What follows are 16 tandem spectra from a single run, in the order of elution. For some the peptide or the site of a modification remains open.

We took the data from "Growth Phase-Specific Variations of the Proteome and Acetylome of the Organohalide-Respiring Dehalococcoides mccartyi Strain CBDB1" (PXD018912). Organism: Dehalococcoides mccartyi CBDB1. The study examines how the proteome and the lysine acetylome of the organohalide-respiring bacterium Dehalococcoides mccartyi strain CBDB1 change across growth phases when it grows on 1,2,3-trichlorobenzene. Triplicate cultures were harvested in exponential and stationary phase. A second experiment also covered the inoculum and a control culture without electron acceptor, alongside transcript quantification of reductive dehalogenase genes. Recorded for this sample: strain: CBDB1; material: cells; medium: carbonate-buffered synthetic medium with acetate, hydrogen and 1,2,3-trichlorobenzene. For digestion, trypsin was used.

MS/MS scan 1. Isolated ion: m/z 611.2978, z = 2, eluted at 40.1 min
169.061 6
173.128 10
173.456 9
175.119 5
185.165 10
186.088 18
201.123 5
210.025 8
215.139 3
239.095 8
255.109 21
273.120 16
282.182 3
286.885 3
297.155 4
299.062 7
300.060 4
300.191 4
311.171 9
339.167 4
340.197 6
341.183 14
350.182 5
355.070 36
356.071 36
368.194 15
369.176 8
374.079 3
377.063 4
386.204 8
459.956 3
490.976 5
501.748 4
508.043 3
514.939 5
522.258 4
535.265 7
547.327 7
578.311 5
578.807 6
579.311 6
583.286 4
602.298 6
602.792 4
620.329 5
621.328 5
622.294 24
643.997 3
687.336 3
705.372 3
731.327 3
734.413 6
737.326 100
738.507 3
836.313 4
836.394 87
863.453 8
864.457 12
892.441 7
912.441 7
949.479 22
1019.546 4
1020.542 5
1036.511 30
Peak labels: y6 (737.326), y7 (836.394), y9 (1036.511), y5 (622.294), y8 (949.479), b3-H2O (255.109), b2 (186.088), b3 (273.120), b4-H2O (368.194), int. SL-CO (173.128), b4-NH3 (369.176), b4 (386.204), y4 (535.265), precursor-H2O²⁺ (602.298), b2-NH3 (169.061), int. SL (201.123), y1 (175.119), precursor-NH3²⁺ (602.792), int. SLV (300.191), b7 (687.336), int. SLV-H2O (282.182)
Top hit: ANSLVDSMQTR (confidence 99%)
Mods: none; Precursor mass error: -0.7 ppm; Protein match: ABC-type cobalamin/Fe3+-siderophores transport system, periplasmic component (fecB, A0A916KM62); Residues: 185-195

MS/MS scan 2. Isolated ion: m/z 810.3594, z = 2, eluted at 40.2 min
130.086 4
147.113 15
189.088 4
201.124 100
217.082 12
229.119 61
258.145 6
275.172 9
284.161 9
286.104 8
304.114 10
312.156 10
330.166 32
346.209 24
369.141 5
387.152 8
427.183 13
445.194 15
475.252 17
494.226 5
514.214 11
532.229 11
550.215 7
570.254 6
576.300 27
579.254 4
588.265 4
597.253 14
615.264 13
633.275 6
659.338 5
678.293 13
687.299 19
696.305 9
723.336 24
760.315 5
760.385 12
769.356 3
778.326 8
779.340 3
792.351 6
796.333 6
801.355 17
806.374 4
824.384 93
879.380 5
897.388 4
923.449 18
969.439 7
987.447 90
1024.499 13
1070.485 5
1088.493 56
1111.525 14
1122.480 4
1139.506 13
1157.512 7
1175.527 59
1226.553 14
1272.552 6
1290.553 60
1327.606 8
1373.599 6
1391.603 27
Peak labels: a2 (201.124), y7 (824.384), y8 (987.447), b2 (229.119), y11 (1290.553), y10 (1175.527), y9 (1088.493), b3 (330.166), y12 (1391.603), y5 (576.300), y6 (723.336), y3 (346.209), y12-H2O²⁺ (687.299), y8-CH4SO (923.449), precursor-H2O²⁺ (801.355), y4 (475.252), b4 (445.194), y1 (147.113), y11-CH4SO (1226.553), y10-CH4SO (1111.525), b4-H2O (427.183), b6-H2O (615.264), y9-CH4SO (1024.499), int. TD (217.082), y7-CH4SO (760.385), b5 (532.229), b5-H2O (514.214), b3-H2O (312.156), int. TDS (304.114), y2 (275.172), y12²⁺ (696.305), y12-CH4SO (1327.606), b7-H2O (778.326), int. TDS-H2O (286.104), y8-H2O (969.439), y10-H2O (1157.512), y2-NH3 (258.145), b6 (633.275), y12-H2O (1373.599), b7 (796.333), y11-H2O (1272.552), y6-CH4SO (659.338), y9-H2O (1070.485), b8-H2O (879.380), y8²⁺ (494.226), y1-NH3 (130.086), y10²⁺ (588.265), y7-H2O (806.374), b8 (897.388), int. ST (189.088)
Top hit: DLTDSTYTM(ox)TEAQK (confidence 99%)
Mods: oxidation on M9; Precursor mass error: +0.6 ppm; Protein match: IPT/TIG domain-containing protein (cbdbA294, A0A916KLT9); Residues: 504-517

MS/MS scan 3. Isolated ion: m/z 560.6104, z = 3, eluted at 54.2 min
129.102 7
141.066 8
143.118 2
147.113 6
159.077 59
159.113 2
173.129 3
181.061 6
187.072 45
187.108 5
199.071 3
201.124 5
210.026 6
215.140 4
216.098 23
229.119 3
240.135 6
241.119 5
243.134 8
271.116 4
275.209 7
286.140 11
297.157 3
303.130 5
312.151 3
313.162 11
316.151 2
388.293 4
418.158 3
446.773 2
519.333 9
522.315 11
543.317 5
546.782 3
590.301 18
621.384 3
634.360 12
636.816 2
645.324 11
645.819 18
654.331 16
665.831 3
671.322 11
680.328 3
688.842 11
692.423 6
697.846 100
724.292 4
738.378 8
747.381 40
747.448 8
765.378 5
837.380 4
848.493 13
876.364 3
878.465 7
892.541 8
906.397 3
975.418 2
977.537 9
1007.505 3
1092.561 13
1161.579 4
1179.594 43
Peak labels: y12²⁺ (697.846), a2 (159.077), b2 (187.072), y10 (1179.594), y13²⁺ (747.381), int. SQ (216.098), y11-NH3²⁺ (645.819), y10²⁺ (590.301), y11²⁺ (654.331), y7 (848.493), y9 (1092.561), y5 (634.360), b3 (286.140), y12-H2O²⁺ (688.842), y11-H2O²⁺ (645.324), y4 (519.333), y8 (977.537), y13-H2O²⁺ (738.378), y6 (747.448), y2 (275.209), y1-H2O (129.102), y1 (147.113), int. ID-CO (201.124), int. VS (187.108), int. SQS (303.130), int. TI (215.140), y10-H2O (1161.579), y3 (388.293), int. SQSD (418.158), y9²⁺ (546.782), int. ID (229.119), int. VS-CO (159.113)
Top hit: DAVSQSDETIDMLKK (confidence 99%)
Mods: none; Precursor mass error: +0.6 ppm; Protein match: Conserved domain protein (cbdbA1024, A0A916KMN4); Residues: 155-169

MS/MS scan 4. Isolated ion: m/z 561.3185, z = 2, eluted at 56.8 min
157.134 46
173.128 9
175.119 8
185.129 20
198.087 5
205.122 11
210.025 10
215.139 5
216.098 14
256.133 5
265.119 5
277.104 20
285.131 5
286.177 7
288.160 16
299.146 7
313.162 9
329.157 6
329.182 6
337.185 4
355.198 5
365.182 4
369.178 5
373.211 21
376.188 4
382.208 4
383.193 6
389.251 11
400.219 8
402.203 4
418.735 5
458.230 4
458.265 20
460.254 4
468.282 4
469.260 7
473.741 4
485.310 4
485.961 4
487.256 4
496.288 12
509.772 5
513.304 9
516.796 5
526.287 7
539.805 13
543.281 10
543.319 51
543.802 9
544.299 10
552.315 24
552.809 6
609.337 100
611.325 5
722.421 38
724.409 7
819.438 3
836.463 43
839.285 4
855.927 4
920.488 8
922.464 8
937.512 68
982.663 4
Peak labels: y5 (609.337), y8 (937.512), a2 (157.134), y7 (836.463), y6 (722.421), y4 (552.315), b2 (185.129), int. TN (216.098), y3 (389.251), b5 (513.304), y1 (175.119), b4 (400.219), y8-NH3 (920.488), b3 (286.177), y8²⁺ (469.260), int. LTN (329.182), precursor-NH3²⁺ (552.809), b4-NH3 (383.193), int. YT (265.119), int. TN-H2O (198.087), y7²⁺ (418.735), y9-H2O²⁺ (516.796), int. LT (215.139), a5 (485.310), b4-H2O (382.208), y8-H2O²⁺ (460.254), y7-NH3 (819.438)
Top hit: ALTNLGYTIR (confidence 99%)
Mods: none; Precursor mass error: -1.4 ppm; Protein match: Type II secretion system protein GspE (gspE, A0A916KN17); Residues: 151-160

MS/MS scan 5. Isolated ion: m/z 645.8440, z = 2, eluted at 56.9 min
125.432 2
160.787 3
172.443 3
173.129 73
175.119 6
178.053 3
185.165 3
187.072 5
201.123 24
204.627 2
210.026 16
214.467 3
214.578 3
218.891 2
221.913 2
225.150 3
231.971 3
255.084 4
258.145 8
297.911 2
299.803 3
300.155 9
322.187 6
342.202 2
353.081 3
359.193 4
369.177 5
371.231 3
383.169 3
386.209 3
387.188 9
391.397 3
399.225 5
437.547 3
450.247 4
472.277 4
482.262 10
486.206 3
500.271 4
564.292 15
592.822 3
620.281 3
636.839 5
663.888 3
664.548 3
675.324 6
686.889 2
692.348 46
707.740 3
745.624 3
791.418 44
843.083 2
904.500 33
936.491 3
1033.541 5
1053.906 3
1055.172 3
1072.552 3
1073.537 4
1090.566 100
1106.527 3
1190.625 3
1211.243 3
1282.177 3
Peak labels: y9 (1090.566), a2 (173.129), y5 (692.348), y6 (791.418), y7 (904.500), b2 (201.123), y4 (564.292), b5-H2O (482.262), int. GEL (300.155), b4 (387.188), b3 (258.145), y2 (322.187), y5-NH3 (675.324), y1 (175.119), int. VGEL (399.225), precursor-H2O²⁺ (636.839), int. GE (187.072), b4-H2O (369.177), y8 (1033.541), y9-NH3 (1073.537), a5 (472.277), b5 (500.271), y3 (450.247), a4 (359.193), y9-H2O (1072.552), int. ELV (342.202)
Top hit: TVGELVQNQFR (confidence 99%)
Mods: none; Precursor mass error: +0.5 ppm; Protein match: DNA-directed RNA polymerase subunit beta (rpoB, Q3ZX01); Residues: 339-349

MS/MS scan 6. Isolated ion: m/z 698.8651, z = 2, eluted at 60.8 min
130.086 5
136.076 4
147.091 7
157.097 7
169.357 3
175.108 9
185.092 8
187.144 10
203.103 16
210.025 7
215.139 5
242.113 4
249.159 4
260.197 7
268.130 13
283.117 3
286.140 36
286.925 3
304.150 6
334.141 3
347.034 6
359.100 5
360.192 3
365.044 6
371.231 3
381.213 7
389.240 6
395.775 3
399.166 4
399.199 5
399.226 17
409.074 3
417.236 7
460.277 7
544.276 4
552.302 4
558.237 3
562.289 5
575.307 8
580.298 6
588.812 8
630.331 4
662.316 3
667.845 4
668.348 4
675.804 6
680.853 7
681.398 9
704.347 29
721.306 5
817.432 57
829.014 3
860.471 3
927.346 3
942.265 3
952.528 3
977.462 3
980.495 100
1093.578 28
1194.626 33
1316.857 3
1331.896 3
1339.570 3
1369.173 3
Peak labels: y8 (980.495), y7 (817.432), b3-H2O (286.140), y10 (1194.626), y6 (704.347), y9 (1093.578), b4-H2O (399.226), b2 (203.103), int. TL-CO (187.144), a2 (175.108), b2-H2O (185.092), y5 (575.307), y10-H2O²⁺ (588.812), b4 (417.236), y2 (260.197), y4 (460.277), b5 (580.298), y3 (389.240), b3 (304.150), int. TL (215.139), y1-NH3 (130.086), b5-H2O (562.289), imm(Y) (136.076), a5 (552.302), y3-H2O (371.231)
Top hit: TTTLYIEDAEIK (confidence 99%)
Mods: none; Precursor mass error: +1.7 ppm; Protein match: Type IV pilus assembly family protein (cbdbA1309, A0A916KN58); Residues: 4-15

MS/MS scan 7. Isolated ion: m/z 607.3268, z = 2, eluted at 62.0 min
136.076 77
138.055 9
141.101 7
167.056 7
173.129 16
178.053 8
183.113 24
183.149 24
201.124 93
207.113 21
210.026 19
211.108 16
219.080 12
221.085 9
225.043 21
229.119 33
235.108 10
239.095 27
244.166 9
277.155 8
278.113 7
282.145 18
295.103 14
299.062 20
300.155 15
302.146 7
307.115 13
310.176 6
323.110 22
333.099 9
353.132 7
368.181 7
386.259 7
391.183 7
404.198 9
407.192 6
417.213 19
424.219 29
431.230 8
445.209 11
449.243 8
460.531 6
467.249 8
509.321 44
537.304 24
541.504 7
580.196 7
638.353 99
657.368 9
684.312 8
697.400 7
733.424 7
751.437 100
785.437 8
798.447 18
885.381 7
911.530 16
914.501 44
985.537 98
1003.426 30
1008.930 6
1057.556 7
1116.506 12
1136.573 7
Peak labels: y6 (751.437), y5 (638.353), y8 (985.537), a2 (201.124), imm(Y) (136.076), y7 (914.501), b2 (229.119), y3 (424.219), y4 (537.304), int. AY-CO (207.113), b3-H2O (282.145), b2-H2O (211.108), b3 (300.155), b4-H2O (445.209), int. AY (235.108), y7-NH3²⁺ (449.243), int. YL (277.155), int. NY (278.113), y6-H2O (733.424), y3-NH3 (407.192), y2 (310.176)
Top hit: EVAYLTINYK (confidence 99%)
Mods: none; Precursor mass error: +0.0 ppm; Protein match: Conserved domain protein (cbdbB27, A0A916KN22); Residues: 10-19

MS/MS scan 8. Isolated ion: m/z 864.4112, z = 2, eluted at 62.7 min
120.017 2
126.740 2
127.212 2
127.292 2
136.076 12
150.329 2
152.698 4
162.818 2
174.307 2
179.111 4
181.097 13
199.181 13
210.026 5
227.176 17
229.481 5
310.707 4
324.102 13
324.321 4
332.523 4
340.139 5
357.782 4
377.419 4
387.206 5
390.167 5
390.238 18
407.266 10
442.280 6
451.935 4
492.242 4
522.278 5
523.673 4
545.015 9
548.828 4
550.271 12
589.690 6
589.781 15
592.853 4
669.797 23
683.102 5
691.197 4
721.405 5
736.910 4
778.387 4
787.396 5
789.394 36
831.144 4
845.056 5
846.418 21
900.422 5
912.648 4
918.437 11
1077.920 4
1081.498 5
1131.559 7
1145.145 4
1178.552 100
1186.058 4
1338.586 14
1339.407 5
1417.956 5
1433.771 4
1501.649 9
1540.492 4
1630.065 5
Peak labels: y10 (1178.552), y7 (789.394), y11²⁺ (669.797), b3 (390.238), b2 (227.176), y10²⁺ (589.781), y11 (1338.586), a2 (199.181), int. YC(cam) (324.102), b4 (550.271), imm(Y) (136.076), y8 (918.437), y12 (1501.649), int. PYE (390.167), y9 (1081.498), a4 (522.278), y8-H2O (900.422)
Top hit: LLYC(cam)PYEPANC(cam)ISK (confidence 90%)
Mods: carbamidomethylation on C4 and carbamidomethylation on C11; Precursor mass error: +1.1 ppm; Protein match: NurA domain-containing protein (cbdbA268, A0A916KLP8); Residues: 242-255

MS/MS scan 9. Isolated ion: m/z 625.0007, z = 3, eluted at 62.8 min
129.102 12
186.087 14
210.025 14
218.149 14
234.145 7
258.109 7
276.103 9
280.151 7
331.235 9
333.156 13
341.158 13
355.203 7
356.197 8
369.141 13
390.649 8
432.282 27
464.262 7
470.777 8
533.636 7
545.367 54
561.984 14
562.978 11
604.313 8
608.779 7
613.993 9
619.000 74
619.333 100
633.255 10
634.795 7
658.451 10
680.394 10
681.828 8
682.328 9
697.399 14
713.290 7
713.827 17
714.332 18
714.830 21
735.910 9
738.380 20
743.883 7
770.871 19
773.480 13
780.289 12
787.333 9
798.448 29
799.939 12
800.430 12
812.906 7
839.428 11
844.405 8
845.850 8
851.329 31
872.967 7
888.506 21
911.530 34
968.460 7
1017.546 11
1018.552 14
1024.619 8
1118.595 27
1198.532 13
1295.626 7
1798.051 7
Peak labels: precursor-NH3³⁺ (619.333), precursor-H2O³⁺ (619.000), y5 (545.367), y10 (1118.595), y4 (432.282), y8 (888.506), b6-NH3 (738.380), y2 (218.149), y9 M+1 (1018.552), b10-NH3 (1198.532), y7 (773.480), b3-NH3 (369.141), y14-NH3²⁺ (799.939), y1-H2O (129.102), y9 (1017.546), b7-NH3 (839.428), y6 (658.451), y12²⁺ (680.394), y13-NH3²⁺ (735.910), y3 (331.235), b2 (258.109), y15²⁺ (872.967)
Top hit: QEQQKITEDDIITLAK (confidence 99%)
Mods: none; Precursor mass error: -2.0 ppm; Protein match: Phosphoenolpyruvate synthase (ppsA, A0A916KM13); Residues: 278-293

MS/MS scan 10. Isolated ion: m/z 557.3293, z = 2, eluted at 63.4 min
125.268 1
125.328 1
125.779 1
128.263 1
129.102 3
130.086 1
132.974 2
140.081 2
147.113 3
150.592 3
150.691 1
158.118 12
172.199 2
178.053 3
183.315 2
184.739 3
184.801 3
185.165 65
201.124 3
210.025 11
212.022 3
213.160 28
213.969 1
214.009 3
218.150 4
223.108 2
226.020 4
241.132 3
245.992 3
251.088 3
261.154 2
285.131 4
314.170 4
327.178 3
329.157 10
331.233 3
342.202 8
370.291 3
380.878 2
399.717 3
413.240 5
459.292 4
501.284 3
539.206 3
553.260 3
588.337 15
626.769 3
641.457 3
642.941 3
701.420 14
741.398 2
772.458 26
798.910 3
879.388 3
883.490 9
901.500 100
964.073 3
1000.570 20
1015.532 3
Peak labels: y8 (901.500), a2 (185.165), b2 (213.160), y7 (772.458), y9 (1000.570), y5 (588.337), y6 (701.420), y8-H2O (883.490), b3 (342.202), b4 (413.240), y4 (459.292), y2 (218.150), int. EAL (314.170), y1 (147.113), y1-H2O (129.102), y2-NH3 (201.124), y3 (331.233), y1-NH3 (130.086)
Top hit: IVEALEQLAK (confidence 99%)
Mods: none; Precursor mass error: -0.1 ppm; Protein match: ABC-type cobalamin/Fe3+-siderophores transport system, periplasmic component (fecB, A0A916KM62); Residues: 317-326

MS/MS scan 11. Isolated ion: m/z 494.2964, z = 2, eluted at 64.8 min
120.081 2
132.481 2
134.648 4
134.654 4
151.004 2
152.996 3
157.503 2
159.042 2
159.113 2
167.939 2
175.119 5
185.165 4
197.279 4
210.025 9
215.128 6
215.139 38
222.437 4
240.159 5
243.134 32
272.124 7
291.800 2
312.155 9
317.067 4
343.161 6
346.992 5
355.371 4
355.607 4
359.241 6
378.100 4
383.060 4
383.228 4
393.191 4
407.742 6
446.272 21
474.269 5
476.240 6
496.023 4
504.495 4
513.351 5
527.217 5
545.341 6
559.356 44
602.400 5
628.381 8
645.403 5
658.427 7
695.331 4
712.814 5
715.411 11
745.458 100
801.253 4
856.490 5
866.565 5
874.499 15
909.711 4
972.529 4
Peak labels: y7 (745.458), y5 (559.356), a2 (215.139), b2 (243.134), y4 (446.272), y8 (874.499), b3-H2O (312.155), y6 (658.427), y3 (359.241), y4-NH3²⁺ (215.128), y1 (175.119), y8-H2O (856.490)
Top hit: LESVLSALR (confidence 99%)
Mods: none; Precursor mass error: +2.2 ppm

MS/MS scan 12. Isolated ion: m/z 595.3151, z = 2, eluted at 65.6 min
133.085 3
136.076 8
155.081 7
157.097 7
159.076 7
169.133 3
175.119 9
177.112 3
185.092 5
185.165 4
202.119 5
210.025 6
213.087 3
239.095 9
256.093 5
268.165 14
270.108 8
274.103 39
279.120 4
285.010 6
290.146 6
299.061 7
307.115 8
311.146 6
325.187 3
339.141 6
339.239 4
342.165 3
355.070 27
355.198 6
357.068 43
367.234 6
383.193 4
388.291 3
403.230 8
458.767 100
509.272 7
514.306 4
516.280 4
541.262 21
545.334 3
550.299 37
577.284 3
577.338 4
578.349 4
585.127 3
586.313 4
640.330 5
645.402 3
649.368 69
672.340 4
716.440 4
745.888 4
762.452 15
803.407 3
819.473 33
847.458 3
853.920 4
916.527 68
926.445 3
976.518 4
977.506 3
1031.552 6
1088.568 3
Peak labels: y8²⁺ (458.767), y5 (649.368), y8 (916.527), b3 (274.103), y4 (550.299), y7 (819.473), b6 (541.262), y6 (762.452), int. PGI (268.165), y1 (175.119), y3 (403.230), int. GDP (270.108), int. PG (155.081), b2 (159.076), y9 (1031.552), int. PGIV (367.234), y2 (290.146), int. DP-CO (185.092), b7 (640.330), b3-H2O (256.093), y9²⁺ (516.280), int. PGIVF (514.306), precursor-H2O²⁺ (586.313), int. DPGI (383.193), int. DP (213.087), y5²⁺ (325.187), y10 (1088.568)
Top hit: TGDPGIVFIDR (confidence 65%) / TGDPGLVFIDR (confidence 35%)

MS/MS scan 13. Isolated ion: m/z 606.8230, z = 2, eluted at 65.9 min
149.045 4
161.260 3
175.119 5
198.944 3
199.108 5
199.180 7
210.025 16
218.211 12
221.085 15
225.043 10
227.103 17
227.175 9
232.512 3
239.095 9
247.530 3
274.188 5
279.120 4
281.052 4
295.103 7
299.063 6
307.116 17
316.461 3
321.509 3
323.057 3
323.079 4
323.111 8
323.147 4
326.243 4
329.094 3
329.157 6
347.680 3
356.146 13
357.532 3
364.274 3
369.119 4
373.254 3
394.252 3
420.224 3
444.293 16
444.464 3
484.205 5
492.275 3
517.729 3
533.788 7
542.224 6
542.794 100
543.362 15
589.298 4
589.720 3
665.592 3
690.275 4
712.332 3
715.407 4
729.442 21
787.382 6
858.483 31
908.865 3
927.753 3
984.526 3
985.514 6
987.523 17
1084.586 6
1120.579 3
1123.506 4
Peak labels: y9²⁺ (542.794), y7 (858.483), y6 (729.442), y8 (987.523), int. PE (227.103), y4 (444.293), y5 (543.362), int. PEE (356.146), y9-H2O²⁺ (533.788), y9 (1084.586), int. PEEW (542.224), y2 (274.188), y1 (175.119), b5 (484.205), int. PE-CO (199.108), y3 (373.254), int. PEEWVA (712.332)
Top hit: GAPEEWVAVVR (confidence 99%)
Mods: none; Precursor mass error: +1.3 ppm; Protein match: Large ribosomal subunit protein uL16 (rplP, Q3ZZL7); Residues: 88-98

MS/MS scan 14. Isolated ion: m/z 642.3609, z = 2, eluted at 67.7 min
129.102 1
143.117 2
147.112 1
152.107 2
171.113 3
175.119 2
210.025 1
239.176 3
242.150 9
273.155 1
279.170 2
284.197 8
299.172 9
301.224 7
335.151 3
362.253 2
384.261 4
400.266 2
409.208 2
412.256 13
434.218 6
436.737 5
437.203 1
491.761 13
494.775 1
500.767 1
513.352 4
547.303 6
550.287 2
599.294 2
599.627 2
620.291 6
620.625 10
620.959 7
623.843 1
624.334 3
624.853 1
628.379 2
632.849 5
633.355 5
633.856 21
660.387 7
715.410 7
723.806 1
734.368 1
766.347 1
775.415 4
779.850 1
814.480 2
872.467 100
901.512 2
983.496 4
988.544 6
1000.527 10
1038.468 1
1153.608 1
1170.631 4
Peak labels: y7 (872.467), y8-H2O²⁺ (491.761), b4 (412.256), y8 (1000.527), int. GIQ (299.172), int. IQ (242.150), b3 (284.197), y5 (660.387), y3 (434.218), y4 (547.303), precursor-H2O²⁺ (633.355), y7²⁺ (436.737), y8-NH3 (983.496), a4 (384.261), y10 (1170.631), y6 (775.415), b6 (624.334), b2 (171.113), y2 (335.151), a2 (143.117), y1 (175.119), y8²⁺ (500.767), y10-NH3 (1153.608)
Top hit: IGIQPDIIVC(cam)R (confidence 99%)
Mods: carbamidomethylation on C10; Precursor mass error: +0.4 ppm; Protein match: CTP synthase (pyrG, Q3ZYU1); Residues: 202-212

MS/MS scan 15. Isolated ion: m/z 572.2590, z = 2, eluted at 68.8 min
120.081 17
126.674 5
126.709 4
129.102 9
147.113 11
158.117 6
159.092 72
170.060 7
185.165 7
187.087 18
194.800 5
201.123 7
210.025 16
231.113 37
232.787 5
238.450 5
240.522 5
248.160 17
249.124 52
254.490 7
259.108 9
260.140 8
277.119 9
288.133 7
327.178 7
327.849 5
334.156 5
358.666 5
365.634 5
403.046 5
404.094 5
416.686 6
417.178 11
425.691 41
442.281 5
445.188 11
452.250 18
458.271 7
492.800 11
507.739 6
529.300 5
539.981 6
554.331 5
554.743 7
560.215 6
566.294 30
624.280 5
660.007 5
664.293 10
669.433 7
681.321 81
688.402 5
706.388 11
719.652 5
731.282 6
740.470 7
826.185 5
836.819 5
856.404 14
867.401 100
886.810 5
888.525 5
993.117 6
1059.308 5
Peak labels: y7 (867.401), y6 (681.321), imm(W) (159.092), a2 (249.124), y7-NH3²⁺ (425.691), y5 (566.294), y4 (452.250), imm(F) (120.081), y2 (248.160), b3-H2O (445.188), y1 (147.113), y6-NH3 (664.293), b2 (277.119), y1-H2O (129.102), b2-H2O (259.108), b6-H2O (731.282), y8²⁺ (507.739), b4-H2O (560.215), int. FW (334.156)
Top hit: EFWDNGFTK (confidence 99%)
Mods: none; Precursor mass error: +0.2 ppm; Protein match: 3-isopropylmalate dehydratase large subunit (leuC, A0A916KLX3); Residues: 44-52

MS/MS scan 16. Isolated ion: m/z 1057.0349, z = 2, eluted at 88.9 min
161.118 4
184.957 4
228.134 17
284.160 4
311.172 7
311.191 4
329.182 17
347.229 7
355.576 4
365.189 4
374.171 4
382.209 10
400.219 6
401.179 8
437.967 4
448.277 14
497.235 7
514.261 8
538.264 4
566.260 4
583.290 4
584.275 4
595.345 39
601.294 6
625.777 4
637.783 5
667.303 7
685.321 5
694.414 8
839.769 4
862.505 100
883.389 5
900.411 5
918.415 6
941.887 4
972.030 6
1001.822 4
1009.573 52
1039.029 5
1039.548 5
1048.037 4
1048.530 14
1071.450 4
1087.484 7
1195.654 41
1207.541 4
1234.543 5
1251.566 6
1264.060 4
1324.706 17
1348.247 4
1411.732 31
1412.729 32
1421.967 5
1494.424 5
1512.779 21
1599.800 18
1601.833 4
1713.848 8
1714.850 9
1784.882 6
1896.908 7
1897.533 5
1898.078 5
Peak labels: y8 (862.505), y9 (1009.573), y10 (1195.654), y5 (595.345), y12 M+1 (1412.729), y12 (1411.732), y13 (1512.779), y14 (1599.800), b2 (228.134), b3 (329.182), y11 (1324.706), y4 (448.277), precursor-NH3²⁺ (1048.530), b4-H2O (382.209), y15 M+1 (1714.850), b5 (514.261), y6 (694.414), int. NTAN (401.179), y15 (1713.848), b5-NH3 (497.235), y3 (347.229), b3-H2O (311.172), b11 (1251.566), y16 (1784.882), b4 (400.219), b6 (601.294), b9 (918.415), b11-NH3 (1234.543), b7-NH3 (685.321), b9-H2O (900.411), b6-H2O (583.290), precursor-H2O²⁺ (1048.037)
Top hit: INTANSTSEWFPAVFTTVK (confidence 99%)
Mods: none; Precursor mass error: +1.2 ppm; Protein match: Conserved domain protein (cbdbA1368, A0A916NZY3); Residues: 945-963